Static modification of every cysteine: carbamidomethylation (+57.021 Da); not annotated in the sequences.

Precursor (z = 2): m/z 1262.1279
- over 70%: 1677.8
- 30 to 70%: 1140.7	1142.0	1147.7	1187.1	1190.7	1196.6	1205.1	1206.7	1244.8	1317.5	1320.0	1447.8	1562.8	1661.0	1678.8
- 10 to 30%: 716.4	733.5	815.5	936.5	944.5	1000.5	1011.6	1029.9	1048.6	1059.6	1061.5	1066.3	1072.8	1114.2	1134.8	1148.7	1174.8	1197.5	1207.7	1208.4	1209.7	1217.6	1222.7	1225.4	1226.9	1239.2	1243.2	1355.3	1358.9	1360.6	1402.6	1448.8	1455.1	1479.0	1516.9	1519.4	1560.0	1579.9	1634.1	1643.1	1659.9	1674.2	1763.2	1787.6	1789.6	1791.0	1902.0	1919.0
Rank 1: NQFQSQIDDQIFDELLELAEK
Confidence: 0.90
PTMs: none; Calculated mass: 2522.2177 Da; Precursor mass error: +9.3 ppm; Matched intensity: 36%; Cleavages seen: 10 of 20; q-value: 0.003; From protein: Uncharacterized protein YlxR (ylxR, P32728); Taxon: Bacillus subtilis; Observed mass: 2522.241 Da; Termini: one end was not made by the enzyme; Residues the ladder does not order: Q2-S5, Q10-I11, L15-K21
Marked peaks:
b6	733.5
y7	815.5
y8 or b8-NH3	944.5
y9	1059.6
y20++	1205.1
y10	1206.7
y10 isotope	1207.7
b11	1317.5
y12	1447.8
y12 isotope	1448.8
y13	1562.8
b13	1579.9
y14-H2O	1659.9
y14	1677.8
y14 isotope	1678.8
y15	1791.0
y16-NH3	1902.0
y16	1919.0

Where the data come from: The sample derives from Bacillus subtilis subsp. subtilis str. 168. Sample conditions: strain: 168 trp+; material: cells (intracellular proteins); extract: Lys-C digest; method: LTQ Orbitrap Elite, CID. Fragmentation = CID. The fragment scans are low resolution (about ±0.5 m/z).